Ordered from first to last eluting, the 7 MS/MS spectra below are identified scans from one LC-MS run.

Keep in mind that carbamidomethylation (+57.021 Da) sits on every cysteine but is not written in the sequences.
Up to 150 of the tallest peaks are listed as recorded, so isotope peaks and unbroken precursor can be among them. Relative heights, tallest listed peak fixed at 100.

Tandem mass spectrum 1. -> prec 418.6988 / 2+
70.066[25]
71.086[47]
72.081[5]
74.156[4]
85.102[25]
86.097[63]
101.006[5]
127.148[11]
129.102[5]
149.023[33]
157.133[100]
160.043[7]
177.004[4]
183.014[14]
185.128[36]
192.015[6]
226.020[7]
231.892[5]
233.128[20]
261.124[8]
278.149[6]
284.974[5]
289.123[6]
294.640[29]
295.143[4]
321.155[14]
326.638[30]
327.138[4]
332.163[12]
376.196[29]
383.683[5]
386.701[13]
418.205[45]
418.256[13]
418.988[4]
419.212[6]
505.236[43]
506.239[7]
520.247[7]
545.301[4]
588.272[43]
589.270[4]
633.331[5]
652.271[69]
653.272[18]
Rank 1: AIM(+15.99)EGSGR, 85% or another sequence or form, 15%
Intensity explained: 59%; From protein: Myosin-binding protein C, slow-type (Mybpc1, A0A571BEN1); Species: Mus musculus; Precursor neutral mass: 835.383 Da; Order taken from the database: A1-I2, G5-R8
What each peak is: 157.13 -> a2+ | 652.27 -> y6+ | 86.10 -> L/I immonium | 505.24 -> y5+ | 588.27 -> y6-CH4SO+ | 185.13 -> b2+ | 326.64 -> y6++ | 376.20 -> y4+ | 294.64 -> y6-CH4SO++ | 653.27 -> y6+ 13C | 386.70 -> parent-CH4SO++ | 332.16 -> b3+ | 506.24 -> y5+ 13C | 327.14 -> y6++ 13C | 589.27 -> y6-CH4SO+ 13C | 295.14 -> y6-CH4SO++ 13C

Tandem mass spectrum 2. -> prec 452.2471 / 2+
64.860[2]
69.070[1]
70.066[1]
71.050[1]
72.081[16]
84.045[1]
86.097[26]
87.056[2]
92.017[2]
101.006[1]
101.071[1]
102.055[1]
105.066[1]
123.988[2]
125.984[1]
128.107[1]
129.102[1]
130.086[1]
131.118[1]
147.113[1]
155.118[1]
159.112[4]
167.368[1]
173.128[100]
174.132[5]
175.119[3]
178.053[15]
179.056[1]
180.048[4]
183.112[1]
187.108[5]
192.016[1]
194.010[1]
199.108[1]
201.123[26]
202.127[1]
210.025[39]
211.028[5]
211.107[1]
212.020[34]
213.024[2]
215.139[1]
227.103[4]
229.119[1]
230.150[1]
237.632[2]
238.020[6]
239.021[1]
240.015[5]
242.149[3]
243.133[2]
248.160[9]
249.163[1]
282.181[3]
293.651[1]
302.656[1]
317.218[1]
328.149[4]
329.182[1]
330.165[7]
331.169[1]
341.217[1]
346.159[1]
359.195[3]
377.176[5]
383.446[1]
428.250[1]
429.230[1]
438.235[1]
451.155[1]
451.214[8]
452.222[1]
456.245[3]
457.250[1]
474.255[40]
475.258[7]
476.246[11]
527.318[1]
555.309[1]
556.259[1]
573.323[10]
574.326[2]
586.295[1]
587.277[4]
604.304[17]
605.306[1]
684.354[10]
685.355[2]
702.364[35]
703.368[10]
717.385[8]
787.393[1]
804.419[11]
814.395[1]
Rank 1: VSIQVSDR, 98%
Intensity explained: 22%; From protein: Titin (Ttn, A2ASS6); Species: Mus musculus; Precursor neutral mass: 902.480 Da; Order taken from the database: S6-D7
What each peak is: 86.10 -> L/I immonium | 604.30 -> y5+ | 72.08 -> V immonium | 476.25 -> y4+ | 804.42 -> y7+ | 717.39 -> y6+ | 187.11 -> b2+ | 377.18 -> y3+ | 159.11 -> a2+ | 587.28 -> y5-NH3+ | 359.20 -> y6++ | 282.18 -> b3-H2O+ | 175.12 -> y1+ | 586.30 -> y5-H2O+ | 293.65 -> y5-H2O++ | 101.07 -> Q immonium | 302.66 -> y5++ | 428.25 -> b4+ | 329.18 -> int. SIQ | 84.05 -> Q-NH3 immonium | 787.39 -> y7-NH3+ | 605.31 -> y5+ 13C | 527.32 -> b5+ | 341.22 -> int. IQV

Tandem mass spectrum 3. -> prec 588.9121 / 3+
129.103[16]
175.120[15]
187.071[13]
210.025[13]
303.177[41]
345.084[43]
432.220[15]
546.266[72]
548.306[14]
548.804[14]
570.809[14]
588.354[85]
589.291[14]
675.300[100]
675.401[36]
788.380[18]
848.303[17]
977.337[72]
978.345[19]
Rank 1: GDAGHYSCEIENEAGR, 90%
Intensity explained: 61%; From protein: Titin (Ttn, A2ASS6); Species: Mus musculus; Precursor neutral mass: 1763.714 Da; Order taken from the database: G1-C8, A14-G15
What each peak is: 675.30 -> y6+ | 977.34 -> b9+ | 546.27 -> y5+ | 303.18 -> y3+ | 978.35 -> b9+ 13C | 788.38 -> y7+ | 848.30 -> b8+ | 432.22 -> y4+ | 175.12 -> y1+ | 187.07 -> int. DA

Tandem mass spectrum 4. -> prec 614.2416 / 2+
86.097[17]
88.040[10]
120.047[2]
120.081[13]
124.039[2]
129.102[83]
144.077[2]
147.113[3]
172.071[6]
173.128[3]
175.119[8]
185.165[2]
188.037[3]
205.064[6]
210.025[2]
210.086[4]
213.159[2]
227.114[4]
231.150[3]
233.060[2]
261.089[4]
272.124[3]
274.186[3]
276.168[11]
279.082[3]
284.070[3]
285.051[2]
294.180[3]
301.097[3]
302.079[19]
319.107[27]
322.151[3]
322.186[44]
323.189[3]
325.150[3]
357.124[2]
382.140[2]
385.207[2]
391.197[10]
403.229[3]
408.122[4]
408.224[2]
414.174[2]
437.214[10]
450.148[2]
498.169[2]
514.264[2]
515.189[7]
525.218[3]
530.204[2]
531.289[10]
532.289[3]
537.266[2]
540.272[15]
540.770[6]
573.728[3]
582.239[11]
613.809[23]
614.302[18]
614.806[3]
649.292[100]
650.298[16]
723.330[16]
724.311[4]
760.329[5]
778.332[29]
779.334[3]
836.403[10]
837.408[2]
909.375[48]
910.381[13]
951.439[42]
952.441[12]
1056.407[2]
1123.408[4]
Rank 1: NGM(+15.99)MEPDDFR, 99%
Intensity explained: 53%; From protein: Alpha-actinin-3 (Actn3, O88990); Species: Mus musculus; Precursor neutral mass: 1226.469 Da; Order taken from the database: N1-G2, P6-D7
What each peak is: 649.29 -> y5+ | 909.38 -> y7+ | 322.19 -> y2+ | 778.33 -> y6+ | 319.11 -> b3+ | 302.08 -> b3-NH3+ | 650.30 -> y5+ 13C | 120.08 -> F immonium | 910.38 -> y7+ 13C | 582.24 -> parent-CH4SO++ | 437.21 -> y3+ | 88.04 -> D immonium | 175.12 -> y1+ | 515.19 -> b5-CH4SO+ | 205.06 -> int. GM(+15.99) | 172.07 -> b2+ | 760.33 -> y6-H2O+ | 261.09 -> int. ME | 408.12 -> int. M(+15.99)ME | 325.15 -> y5++ | 779.33 -> y6+ 13C | 279.08 -> int. M(+15.99)M | 301.10 -> b3-H2O+ | 323.19 -> y2+ 13C | 144.08 -> a2+ | 1056.41 -> y8+ | 450.15 -> b4+

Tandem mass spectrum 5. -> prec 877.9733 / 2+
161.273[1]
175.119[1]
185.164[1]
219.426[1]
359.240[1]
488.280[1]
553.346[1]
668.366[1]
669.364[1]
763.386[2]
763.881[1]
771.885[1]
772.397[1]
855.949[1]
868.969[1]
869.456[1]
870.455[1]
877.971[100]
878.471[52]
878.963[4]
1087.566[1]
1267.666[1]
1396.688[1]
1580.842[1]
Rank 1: LVPSRDQTLQEELAR, 90%
Intensity explained: 97%; From protein: Alpha-actinin-3 (Actn3, O88990); Species: Mus musculus; Precursor neutral mass: 1753.932 Da; Order taken from the database: L1-V2, P3-R5, Q7-E11, L13-A14
What each peak is: 877.97 -> parent++ | 878.47 -> parent++ 13C | 763.39 -> y13-NH3++ | 869.46 -> parent-NH3++ | 771.89 -> y13++ | 175.12 -> y1+ | 359.24 -> y3+ | 668.37 -> b6+ | 1087.57 -> y9+ | 868.97 -> parent-H2O++ | 1396.69 -> b12+ | 185.16 -> a2+ | 488.28 -> y4+ | 1580.84 -> b14+ | 763.88 -> y13-NH3++ 13C | 669.36 -> b6+ 13C | 553.35 -> b5+ | 1267.67 -> b11+

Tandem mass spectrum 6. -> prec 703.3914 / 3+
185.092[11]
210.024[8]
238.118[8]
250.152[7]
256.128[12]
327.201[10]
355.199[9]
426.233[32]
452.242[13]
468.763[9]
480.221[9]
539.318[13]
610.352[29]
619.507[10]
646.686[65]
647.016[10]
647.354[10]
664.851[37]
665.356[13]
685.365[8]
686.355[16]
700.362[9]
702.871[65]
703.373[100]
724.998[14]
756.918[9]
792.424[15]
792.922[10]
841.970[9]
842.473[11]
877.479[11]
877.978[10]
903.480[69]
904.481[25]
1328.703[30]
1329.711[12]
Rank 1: GLPSAVALAPQTVPVEKDTSK, 90%
Intensity explained: 64%; From protein: Nascent polypeptide-associated complex subunit alpha, muscle-specific form (Naca, P70670); Species: Mus musculus; Precursor neutral mass: 2107.152 Da; Order taken from the database: G1-L2, P3-S4, P10-V13, P14-K21
What each peak is: 903.48 -> y8+ | 646.69 -> y19+++ | 664.85 -> y12++ | 426.23 -> b5+ | 1328.70 -> y12+ | 904.48 -> y8+ 13C | 792.42 -> y15++ | 665.36 -> y12++ 13C | 539.32 -> int. PSAVAL | 452.24 -> y8++ | 1329.71 -> y12+ 13C | 256.13 -> int. PSA | 842.47 -> y16++ 13C | 877.48 -> y17++ | 185.09 -> int. PS | 647.02 -> y19+++ 13C | 792.92 -> y15++ 13C | 877.98 -> y17++ 13C | 327.20 -> a4+ | 647.35 -> y19+++ 13C2 | 700.36 -> y13++ | 841.97 -> y16++ | 355.20 -> b4+ | 756.92 -> y14++ | 238.12 -> int. PSA-H2O | 250.15 -> b3-H2O+

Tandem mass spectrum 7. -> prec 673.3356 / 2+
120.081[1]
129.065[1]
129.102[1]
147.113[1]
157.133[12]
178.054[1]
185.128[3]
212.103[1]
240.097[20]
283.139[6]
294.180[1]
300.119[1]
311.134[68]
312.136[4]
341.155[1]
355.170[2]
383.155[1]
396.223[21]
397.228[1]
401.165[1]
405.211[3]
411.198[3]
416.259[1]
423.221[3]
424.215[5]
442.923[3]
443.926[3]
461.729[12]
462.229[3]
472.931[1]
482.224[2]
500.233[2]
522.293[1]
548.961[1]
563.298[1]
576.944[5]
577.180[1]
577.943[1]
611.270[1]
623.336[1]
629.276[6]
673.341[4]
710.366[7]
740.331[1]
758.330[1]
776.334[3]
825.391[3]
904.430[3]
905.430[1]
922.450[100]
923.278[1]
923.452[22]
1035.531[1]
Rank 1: (-17.03)-QQAIPDSTVEFK, 99%
Intensity explained: 89%; From protein: Titin (Ttn, A2ASS6); Species: Mus musculus; Precursor neutral mass: 1344.657 Da; Order taken from the database: Q1-Q2
What each peak is: 922.45 -> y8+ | 311.13 -> b3+ | 923.45 -> y8+ 13C | 396.22 -> a4+ | 240.10 -> b2+ | 157.13 -> int. AI-CO | 461.73 -> y8++ | 710.37 -> y6+ | 629.28 -> int. PDSTVE | 283.14 -> a3+ | 424.22 -> b4+ | 312.14 -> b3+ 13C | 423.22 -> y3+ | 185.13 -> int. AI | 904.43 -> y8-H2O+ | 405.21 -> y3-H2O+ | 462.23 -> y8++ 13C | 825.39 -> y7+ | 500.23 -> int. PDSTV | 129.10 -> y1-H2O+ | 294.18 -> y2+ | 300.12 -> int. PDS | 401.17 -> int. PDST | 522.29 -> y4+ | 397.23 -> a4+ 13C | 905.43 -> y8-H2O+ 13C | 623.34 -> y5+ | 212.10 -> a2+ | 147.11 -> y1+ | 1035.53 -> y9+ | 120.08 -> F immonium

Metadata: Organism: Mus musculus. The study asks how plakoglobin, the dystrophin glycoprotein complex and the insulin receptor form a signaling assembly that controls mouse skeletal muscle size. Plakoglobin-containing protein complexes from mouse muscle were purified by chromatography (gel filtration, anion exchange or 6His-plakoglobin pull-down), separated by SDS-PAGE and identified by mass spectrometry. The sample: extract: anion exchange (Resource Q) protein complex fraction, SDS-PAGE lane in-gel digest. Enzyme used for proteolysis: trypsin. Mass spectrometer: Q Exactive. Fragmentation method: HCD.